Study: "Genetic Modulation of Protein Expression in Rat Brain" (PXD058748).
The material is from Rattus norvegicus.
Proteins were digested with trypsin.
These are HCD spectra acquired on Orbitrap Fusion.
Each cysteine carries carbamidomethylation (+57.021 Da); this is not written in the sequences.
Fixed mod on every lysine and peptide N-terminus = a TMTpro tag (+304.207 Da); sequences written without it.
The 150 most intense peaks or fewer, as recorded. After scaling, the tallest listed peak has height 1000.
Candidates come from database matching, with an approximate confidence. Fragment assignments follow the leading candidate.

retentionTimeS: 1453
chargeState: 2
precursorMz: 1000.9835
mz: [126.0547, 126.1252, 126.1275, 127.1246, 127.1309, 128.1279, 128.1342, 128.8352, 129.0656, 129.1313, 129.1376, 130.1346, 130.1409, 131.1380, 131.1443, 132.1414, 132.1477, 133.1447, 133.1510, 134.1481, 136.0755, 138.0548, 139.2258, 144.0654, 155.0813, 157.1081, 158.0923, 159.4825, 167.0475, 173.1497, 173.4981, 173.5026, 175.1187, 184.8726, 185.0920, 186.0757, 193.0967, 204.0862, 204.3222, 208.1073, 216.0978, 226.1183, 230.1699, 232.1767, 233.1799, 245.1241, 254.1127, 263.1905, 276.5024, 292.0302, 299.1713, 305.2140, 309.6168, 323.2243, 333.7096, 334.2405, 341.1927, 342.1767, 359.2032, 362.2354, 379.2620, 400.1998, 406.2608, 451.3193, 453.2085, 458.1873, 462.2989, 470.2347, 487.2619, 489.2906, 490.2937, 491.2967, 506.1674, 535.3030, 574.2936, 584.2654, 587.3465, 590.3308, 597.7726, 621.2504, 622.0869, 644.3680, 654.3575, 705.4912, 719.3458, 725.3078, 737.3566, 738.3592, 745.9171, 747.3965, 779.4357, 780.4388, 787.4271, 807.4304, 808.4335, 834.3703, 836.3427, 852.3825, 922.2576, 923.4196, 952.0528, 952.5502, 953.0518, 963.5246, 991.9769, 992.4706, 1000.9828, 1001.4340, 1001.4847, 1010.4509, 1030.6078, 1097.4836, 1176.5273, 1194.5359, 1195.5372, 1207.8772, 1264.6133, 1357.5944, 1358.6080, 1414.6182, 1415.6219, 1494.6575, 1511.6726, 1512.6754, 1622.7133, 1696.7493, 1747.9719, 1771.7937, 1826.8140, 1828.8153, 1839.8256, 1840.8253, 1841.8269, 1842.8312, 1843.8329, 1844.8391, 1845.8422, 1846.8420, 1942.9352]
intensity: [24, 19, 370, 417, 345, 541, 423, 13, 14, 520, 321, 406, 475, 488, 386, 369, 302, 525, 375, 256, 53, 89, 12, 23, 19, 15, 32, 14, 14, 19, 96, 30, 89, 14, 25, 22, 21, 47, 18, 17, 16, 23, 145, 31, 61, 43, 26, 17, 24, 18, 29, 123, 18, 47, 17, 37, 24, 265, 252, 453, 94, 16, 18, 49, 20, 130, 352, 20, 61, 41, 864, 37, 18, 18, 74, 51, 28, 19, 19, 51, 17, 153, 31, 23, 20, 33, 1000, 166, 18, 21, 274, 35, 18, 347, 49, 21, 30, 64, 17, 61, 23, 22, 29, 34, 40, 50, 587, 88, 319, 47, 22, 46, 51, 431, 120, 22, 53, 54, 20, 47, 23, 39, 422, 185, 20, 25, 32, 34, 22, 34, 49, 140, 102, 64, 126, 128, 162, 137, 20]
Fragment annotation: 175.1187 [y1 +R], 359.2032 [y3 +PS], 487.2619 [y4 +Q], 574.2936 [y5 +S], 737.3566 [y6 +Y], 852.3825 [y7 +D], 923.4196 [y8 +A], 1010.4509 [y9 +S], 1097.4836 [y10 +S], 1194.5359 [y11 +P], 597.7726 [y11^2], 1357.5944 [y12 +Y], 1414.6182 [y13 +G], 1511.6726 [y14 +P], 362.2354 [b1 +G], 490.2937 [b2 +Q], 587.3465 [b3 +P], 644.3680 [b4 +G], 807.4304 [b5 +Y], 1264.6133 [b10], 157.1081 [y1-H2O], 158.0923 [y1-NH3], 245.1241 [y2-NH3], 341.1927 [y3-H2O], 342.1767 [y3-NH3], 470.2347 [y4-NH3], 719.3458 [y6-H2O], 834.3703 [y7-H2O], 453.2085 [y8-H2O^2], 1176.5273 [y11-H2O], 1494.6575 [y14-NH3], 1622.7133 [y15-NH3], 334.2405 [a1], 462.2989 [a2], 779.4357 [a5], 991.9769 [precursor-H2O^2], 1000.9828 [precursor^2], 155.0813 [int(PG)], 185.0920 [int(PS)], 216.0978 [int(SQ)], 226.1183 [int(QP)], 458.1873 [int(PSSAD)], 621.2504 [int(PSSADY)], 136.0755 [Imm-Y], 305.2140 [cleaved tag], 126.1252 [tag reporter], 126.1275 [tag reporter], 127.1246 [tag reporter], 127.1309 [tag reporter], 128.1279 [tag reporter], 128.1342 [tag reporter], 129.1313 [tag reporter], 129.1376 [tag reporter], 130.1346 [tag reporter], 130.1409 [tag reporter], 131.1380 [tag reporter], 131.1443 [tag reporter], 132.1414 [tag reporter], 132.1477 [tag reporter], 133.1447 [tag reporter], 133.1510 [tag reporter], 134.1481 [tag reporter], 491.2967 [b2 13C], 738.3592 [y6 13C], 780.4388 [a5 13C], 808.4335 [b5 13C], 992.4706 [precursor-H2O^2 13C], 1001.4847 [precursor^2 13C], 1195.5372 [y11 13C], 1358.6080 [y12 13C], 1415.6219 [y13 13C], 1512.6754 [y14 13C]
Best hit: GQPGYPSSADYSQPSR (confidence 99%)
PTMs: only the fixed ones; Molecular formula: C80[13C]7H130N22[15N]2O30; Mass error: -1.8 ppm; Explained intensity: 84%; Cleavages seen: 14 of 15; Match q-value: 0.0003; Organism: Rattus norvegicus; Measured neutral mass: 1999.952 Da